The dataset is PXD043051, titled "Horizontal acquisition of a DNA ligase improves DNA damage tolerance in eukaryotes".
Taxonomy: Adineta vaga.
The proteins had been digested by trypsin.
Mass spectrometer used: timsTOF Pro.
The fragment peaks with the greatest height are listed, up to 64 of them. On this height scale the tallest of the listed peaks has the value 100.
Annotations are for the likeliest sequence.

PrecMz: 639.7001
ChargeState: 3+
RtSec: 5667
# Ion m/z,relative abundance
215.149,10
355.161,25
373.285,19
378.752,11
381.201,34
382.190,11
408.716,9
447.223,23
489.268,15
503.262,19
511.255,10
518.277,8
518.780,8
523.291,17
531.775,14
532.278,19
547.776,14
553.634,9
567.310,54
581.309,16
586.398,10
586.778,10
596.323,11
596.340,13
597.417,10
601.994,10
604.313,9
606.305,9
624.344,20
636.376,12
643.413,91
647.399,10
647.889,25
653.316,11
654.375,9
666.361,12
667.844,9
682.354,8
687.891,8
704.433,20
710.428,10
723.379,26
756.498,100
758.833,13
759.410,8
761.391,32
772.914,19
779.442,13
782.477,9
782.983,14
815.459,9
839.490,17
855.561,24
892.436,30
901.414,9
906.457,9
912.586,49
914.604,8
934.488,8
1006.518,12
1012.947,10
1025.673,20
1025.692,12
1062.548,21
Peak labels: y3 +LIK (373.285), y5 +NV (586.398), y6 +G (643.413), y7 +I (756.498), y7^2 (378.752), y8 +V (855.561), y9 +G (912.586), y10 +L (1025.673), y12^2 +HM (647.399), y16^2 (839.490), b3 +[Gln->pyro-Glu]-QKD (355.161), b5 +GV (511.255), b6 +L (624.344), b7 +H (761.391), b7^2 (381.201), b8 +M (892.436), b9^2 +L (503.262), b10 +G (1062.548), b10^2 (531.775), b11^2 +V (581.309), b13^2 +IG (666.361), b14^2 +N (723.379), b15^2 +V (772.914), a6 (596.340), internal-LHM (382.190)
Best hit: [Gln->pyro-Glu]-QKDGVLHMLGVIGNVLIK
ID confidence: fairly high
Formula: C87H149N23O23S
Explained intensity: 57%
Backbone bonds with an ion: 13 of 17